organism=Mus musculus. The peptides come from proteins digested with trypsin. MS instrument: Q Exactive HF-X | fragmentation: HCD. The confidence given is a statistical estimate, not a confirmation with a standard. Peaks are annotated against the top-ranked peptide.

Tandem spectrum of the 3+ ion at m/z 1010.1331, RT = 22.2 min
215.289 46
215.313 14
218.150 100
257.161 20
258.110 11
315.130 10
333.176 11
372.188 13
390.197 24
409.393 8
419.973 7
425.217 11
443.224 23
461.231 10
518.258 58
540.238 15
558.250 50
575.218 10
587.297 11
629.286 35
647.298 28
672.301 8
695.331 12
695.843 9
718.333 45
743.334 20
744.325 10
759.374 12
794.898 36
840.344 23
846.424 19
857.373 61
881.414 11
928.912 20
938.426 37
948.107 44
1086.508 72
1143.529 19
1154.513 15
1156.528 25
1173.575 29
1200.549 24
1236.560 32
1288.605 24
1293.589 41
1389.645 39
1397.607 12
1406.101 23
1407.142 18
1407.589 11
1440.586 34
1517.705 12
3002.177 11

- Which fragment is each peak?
  218.150 -> y2; 257.161 -> internal-QK; 258.110 -> b3; 315.130 -> b4; 333.176 -> y3; 372.188 -> y4-H2O; 390.197 -> y4; 425.217 -> b5-H2O; 443.224 -> b5; 461.231 -> y5; 518.258 -> y6; 540.238 -> b6-H2O; 558.250 -> b6; 587.297 -> y12++; 629.286 -> b7; 647.298 -> y7; 695.331 -> y14++; 718.333 -> y8; 743.334 -> b8; 759.374 -> y15++; 794.898 -> y16++; 840.344 -> b9-NH3; 846.424 -> y9; 857.373 -> b9; 948.107 -> y29+++; 1086.508 -> y22++; 1143.529 -> y23++; 1154.513 -> b12; 1173.575 -> y12; 1200.549 -> y24++; 1288.605 -> y13; 1293.589 -> y26++; 1389.645 -> y14; 1397.607 -> b29-NH3++; 1406.101 -> b29++; 1440.586 -> b15

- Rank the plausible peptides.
    ADAGKDANNPAENGDAKTDQAQKAEGAGDAK (0.99)